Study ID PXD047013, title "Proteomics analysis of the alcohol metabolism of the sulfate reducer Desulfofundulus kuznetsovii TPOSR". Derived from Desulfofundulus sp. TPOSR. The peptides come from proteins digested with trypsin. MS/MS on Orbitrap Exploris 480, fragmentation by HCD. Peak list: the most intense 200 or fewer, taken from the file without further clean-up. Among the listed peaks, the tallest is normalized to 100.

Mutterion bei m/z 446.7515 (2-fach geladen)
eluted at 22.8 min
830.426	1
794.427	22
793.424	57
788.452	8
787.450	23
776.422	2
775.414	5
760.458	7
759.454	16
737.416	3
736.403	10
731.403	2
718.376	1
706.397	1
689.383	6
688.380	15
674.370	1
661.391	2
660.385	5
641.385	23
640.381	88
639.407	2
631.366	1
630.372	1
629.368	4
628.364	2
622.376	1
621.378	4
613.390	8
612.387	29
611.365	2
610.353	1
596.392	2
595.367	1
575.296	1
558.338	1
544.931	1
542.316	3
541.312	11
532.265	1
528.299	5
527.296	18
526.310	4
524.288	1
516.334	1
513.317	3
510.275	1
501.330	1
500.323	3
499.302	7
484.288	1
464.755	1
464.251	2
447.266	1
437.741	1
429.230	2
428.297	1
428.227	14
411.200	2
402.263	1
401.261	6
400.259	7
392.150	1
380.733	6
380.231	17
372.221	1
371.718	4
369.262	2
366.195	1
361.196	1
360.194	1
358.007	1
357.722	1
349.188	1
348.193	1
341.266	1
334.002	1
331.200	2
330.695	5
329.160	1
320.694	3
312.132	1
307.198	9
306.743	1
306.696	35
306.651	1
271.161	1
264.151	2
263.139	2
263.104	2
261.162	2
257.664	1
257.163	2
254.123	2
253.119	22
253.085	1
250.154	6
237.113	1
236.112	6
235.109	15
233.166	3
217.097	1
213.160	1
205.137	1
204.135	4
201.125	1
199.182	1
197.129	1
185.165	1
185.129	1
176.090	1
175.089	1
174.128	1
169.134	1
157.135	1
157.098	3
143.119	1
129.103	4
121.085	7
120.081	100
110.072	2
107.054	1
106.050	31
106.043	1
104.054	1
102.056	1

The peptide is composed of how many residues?
Residues: 8.

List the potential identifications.
#1 VGDRVLFS (confidence 99%)

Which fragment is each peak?
106.050 y1 +S, 253.119 y2 +F, 621.378 y5 +RVL, 736.403 y6 +D, 793.424 y7 +G, 157.098 b2 +VG, 428.227 b4 +DR, 527.296 b5 +V, 264.151 b5++, 640.381 b6 +L, 320.694 b6++, 787.450 b7 +F, 235.109 y2-H2O, 348.193 y3-H2O, 360.194 y6-NH3++, 775.414 y7-H2O, 411.200 b4-NH3, 510.275 b5-NH3, 129.103 a2, 499.302 a5, 612.387 a6, 759.454 a7, 437.741 precursor-H2O++, 185.165 internal-VL-CO, 213.160 internal-VL, 233.166 internal-LF-CO, 261.162 internal-LF, 329.160 internal-GDR, 369.262 internal-RVL, 484.288 internal-DRVL, 516.334 internal-RVLF, 120.081 imm F, 107.054 y1 M+1, 121.085 imm F M+1, 254.123 y2 M+1, 429.230 b4 M+1, 528.299 b5 M+1, 613.390 a6 M+1, 622.376 y5 M+1, 641.385 b6 M+1, 760.458 a7 M+1, 776.422 y7-H2O M+1, 788.452 b7 M+1, 794.427 y7 M+1

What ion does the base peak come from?
The signal at m/z 120.081 corresponds to imm F, namely the immonium ion of phenylalanine.

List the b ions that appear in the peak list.
b2, b4, b5, b6 and b7.